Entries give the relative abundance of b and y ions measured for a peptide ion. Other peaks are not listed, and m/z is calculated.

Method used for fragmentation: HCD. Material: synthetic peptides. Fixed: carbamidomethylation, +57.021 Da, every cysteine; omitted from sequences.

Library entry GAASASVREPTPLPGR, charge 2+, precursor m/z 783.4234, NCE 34
• 129.066/110 = b2
• 175.119/609 = y1
• 200.103/170 = b3
• 287.135/90 = b4
• 329.193/569 = y3
• 358.172/100 = b5
• 511.791/80 = y9^2
• 539.330/320 = y5
• 604.841/50 = y11^2
• 640.378/100 = y6
• 683.875/80 = y13^2
• 700.374/200 = b8
• 719.394/140 = y14^2
• 737.430/999 = y7
• 829.416/380 = b9
• 866.473/380 = y8
• 1027.517/290 = b11
• 1237.654/689 = b13
• 1391.728/190 = b15

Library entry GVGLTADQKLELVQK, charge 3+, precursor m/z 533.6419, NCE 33
• 147.113/210 = y1
• 157.097/579 = b2
• 214.119/290 = b3
• 275.171/280 = y2
• 327.203/30 = b4
• 374.240/140 = y3
• 428.250/10 = b5
• 429.276/20 = y7^2
• 487.324/160 = y4
• 493.306/80 = y8^2
• 550.819/130 = y9^2
• 586.338/200 = y10^2
• 614.314/20 = b7
• 616.366/140 = y5
• 636.862/649 = y11^2
• 693.404/110 = y12^2
• 721.914/999 = y13^2
• 729.451/220 = y6
• 857.545/120 = y7
• 985.604/70 = y8
• 1100.631/100 = y9
• 1171.668/50 = y10
• 1272.716/40 = y11

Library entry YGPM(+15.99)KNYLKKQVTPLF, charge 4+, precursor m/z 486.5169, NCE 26
• 166.086/999 = y1
• 221.092/50 = b2
• 279.170/10 = y2
• 435.694/20 = b7^2
• 465.180/10 = b4
• 492.236/20 = b8^2
• 523.282/90 = b13^3
• 542.641/20 = y13^3
• 555.632/260 = b14^3
• 593.327/350 = b15^3
• 593.999/230 = y15^3
• 733.895/20 = b12^2
• 784.419/50 = b13^2

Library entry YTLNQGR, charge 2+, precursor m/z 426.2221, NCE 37
• 175.119/170 = y1
• 232.140/110 = y2
• 265.118/100 = b2
• 360.199/190 = y3
• 474.242/669 = y4
• 587.326/999 = y5
• 688.374/599 = y6

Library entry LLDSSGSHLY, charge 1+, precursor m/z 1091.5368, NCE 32
• 227.175/30 = b2
• 295.165/50 = y2
• 342.202/50 = b3
• 429.234/30 = b4
• 432.224/549 = y3
• 516.266/20 = b5
• 519.256/120 = y4
• 573.288/30 = b6
• 576.278/140 = y5
• 660.320/120 = b7
• 663.310/130 = y6
• 750.342/280 = y7
• 797.379/999 = b8
• 865.369/150 = y8
• 910.463/619 = b9
• 978.453/60 = y9

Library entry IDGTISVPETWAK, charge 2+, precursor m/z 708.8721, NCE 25
• 147.113/60 = y1
• 218.150/50 = y2
• 229.118/150 = b2
• 286.140/50 = b3
• 387.187/250 = b4
• 404.229/30 = y3
• 500.271/80 = b5
• 505.277/40 = y4
• 515.782/20 = y9^2
• 587.304/10 = b6
• 594.817/10 = y11^2
• 634.320/10 = y5
• 652.330/40 = y12^2
• 686.372/80 = b7
• 731.372/999 = y6
• 830.441/210 = y7
• 917.473/909 = y8
• 1030.557/320 = y9
• 1131.604/60 = y10
• 1188.626/110 = y11
• 1270.631/10 = b12
• 1303.653/120 = y12

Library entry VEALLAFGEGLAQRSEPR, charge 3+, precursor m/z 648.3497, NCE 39
• 175.119/799 = y1
• 229.118/889 = b2
• 272.172/879 = y2
• 300.155/619 = b3
• 413.239/50 = b4
• 488.246/80 = y4
• 507.278/290 = y9^2
• 600.310/210 = y11^2
• 673.844/659 = y12^2
• 709.363/999 = y13^2
• 765.905/799 = y14^2
• 772.406/120 = y6
• 822.447/270 = y15^2
• 843.443/60 = y7
• 857.965/430 = y16^2
• 922.487/210 = y17^2

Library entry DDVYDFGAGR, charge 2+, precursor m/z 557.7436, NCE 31
• 175.119/60 = y1
• 231.061/370 = b2
• 232.140/40 = y2
• 303.178/30 = y3
• 330.130/200 = b3
• 360.199/220 = y4
• 507.267/589 = y5
• 622.294/589 = y6
• 785.358/999 = y7
• 884.426/130 = y8